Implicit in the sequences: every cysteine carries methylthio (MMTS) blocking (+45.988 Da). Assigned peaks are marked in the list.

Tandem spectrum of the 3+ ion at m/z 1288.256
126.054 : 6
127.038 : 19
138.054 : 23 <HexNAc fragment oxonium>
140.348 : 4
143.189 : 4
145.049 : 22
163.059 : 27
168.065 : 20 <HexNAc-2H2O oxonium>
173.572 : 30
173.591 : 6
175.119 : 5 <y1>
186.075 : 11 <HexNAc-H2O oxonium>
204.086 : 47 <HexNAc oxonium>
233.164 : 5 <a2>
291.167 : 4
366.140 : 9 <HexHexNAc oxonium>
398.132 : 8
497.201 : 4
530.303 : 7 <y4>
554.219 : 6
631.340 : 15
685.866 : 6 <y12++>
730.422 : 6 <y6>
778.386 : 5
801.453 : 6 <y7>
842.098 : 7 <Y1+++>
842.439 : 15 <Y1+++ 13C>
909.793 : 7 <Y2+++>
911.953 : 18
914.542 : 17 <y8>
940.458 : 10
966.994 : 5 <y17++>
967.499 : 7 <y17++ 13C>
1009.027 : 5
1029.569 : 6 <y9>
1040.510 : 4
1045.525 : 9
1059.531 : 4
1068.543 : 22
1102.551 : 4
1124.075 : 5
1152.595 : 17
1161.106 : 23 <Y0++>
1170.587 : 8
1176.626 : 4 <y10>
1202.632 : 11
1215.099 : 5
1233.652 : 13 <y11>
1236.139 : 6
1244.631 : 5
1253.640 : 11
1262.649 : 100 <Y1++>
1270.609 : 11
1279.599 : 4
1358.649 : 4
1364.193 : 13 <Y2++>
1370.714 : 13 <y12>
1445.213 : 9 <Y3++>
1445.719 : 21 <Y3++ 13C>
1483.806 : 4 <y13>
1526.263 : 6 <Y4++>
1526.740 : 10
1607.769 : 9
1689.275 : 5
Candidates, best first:
#1 LFQPN(+1540.53)HTIHGFDLASINIQR as its M+1 isotope: 0.90
Elemental formula: C163H257N33O74
Bond coverage: 11 of 19
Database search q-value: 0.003
From protein: Lactoperoxidase (Lpo, Q5SW46)
Location: 536-555
Species: Mus musculus
Order taken from the database: L1-Q3, P4-T7, S15-I16, N17-Q19

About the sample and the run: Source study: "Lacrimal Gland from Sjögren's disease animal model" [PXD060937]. Sample: Mus musculus. Lacrimal glands lysed in 8 M urea buffer, sonicated; 200 µg protein digested with trypsin/Lys-C on S-Trap; nanoLC (C18, 120 min gradient) on Orbitrap Fusion, DDA top-20 HCD, label-free quantitation. Sample details: material: lacrimal gland; strain: NOR/LtJ (NOD-derived); health: Sjögren's disease model (dry eye); time: 38 weeks of age; extract: urea lysate, S-Trap tryptic digest. The digestion used trypsin. Fragment spectra were generated by HCD and measured on Orbitrap Fusion ETD.